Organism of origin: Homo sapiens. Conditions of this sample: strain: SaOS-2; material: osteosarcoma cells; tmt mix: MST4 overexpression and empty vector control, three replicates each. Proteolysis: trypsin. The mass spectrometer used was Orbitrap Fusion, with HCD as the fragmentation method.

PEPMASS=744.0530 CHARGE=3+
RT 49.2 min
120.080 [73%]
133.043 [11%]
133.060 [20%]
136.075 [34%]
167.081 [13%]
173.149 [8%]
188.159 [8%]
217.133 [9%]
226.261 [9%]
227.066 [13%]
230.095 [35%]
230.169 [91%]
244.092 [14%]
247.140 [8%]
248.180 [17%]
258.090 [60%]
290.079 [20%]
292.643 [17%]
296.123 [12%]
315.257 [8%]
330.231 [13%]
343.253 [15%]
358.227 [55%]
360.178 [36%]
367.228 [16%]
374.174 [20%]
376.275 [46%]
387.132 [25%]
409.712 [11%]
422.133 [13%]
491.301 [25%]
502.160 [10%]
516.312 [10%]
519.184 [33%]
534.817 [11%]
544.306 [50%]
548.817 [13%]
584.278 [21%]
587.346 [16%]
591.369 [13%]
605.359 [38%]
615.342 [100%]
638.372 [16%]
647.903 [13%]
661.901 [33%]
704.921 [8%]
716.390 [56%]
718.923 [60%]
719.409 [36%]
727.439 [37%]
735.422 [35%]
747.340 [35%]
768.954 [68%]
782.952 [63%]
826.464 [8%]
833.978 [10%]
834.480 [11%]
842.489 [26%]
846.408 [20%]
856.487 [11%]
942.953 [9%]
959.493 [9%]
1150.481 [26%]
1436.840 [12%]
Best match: [TMT6plex]-LSQERPGVLLNQFPC[Carbamidomethyl]EN
Confidence in the match: 0.99
Modifications: a TMT 6/10/11-plex tag on the N-terminus and carbamidomethylation on C15; Formula: C94[13C]4H157N26[15N]O30S; Mass error: -1.9 ppm; Share of listed intensity explained: 33%; Protein: Tubulin--tyrosine ligase-like protein 12 (TTLL12, Q14166); Protein positions: 347-363; Observed mass: 2229.137 Da
Assignments:
ion	m/z
F immonium	120.08
C(cam) immonium	133.04
y1+	133.06
whole tag	230.17
y2-H2O+	244.09
a1+	315.26
b1+	343.25
internal-PC[Carbamidomethyl]E	387.13
y3+	422.13
y4-NH3+	502.16
y4+	519.18
b8++	548.82
b9++	605.36
b10++	661.90
b11++	718.92
b12++	782.95
b5-NH3+	826.46
b13++	856.49
b11+	1436.84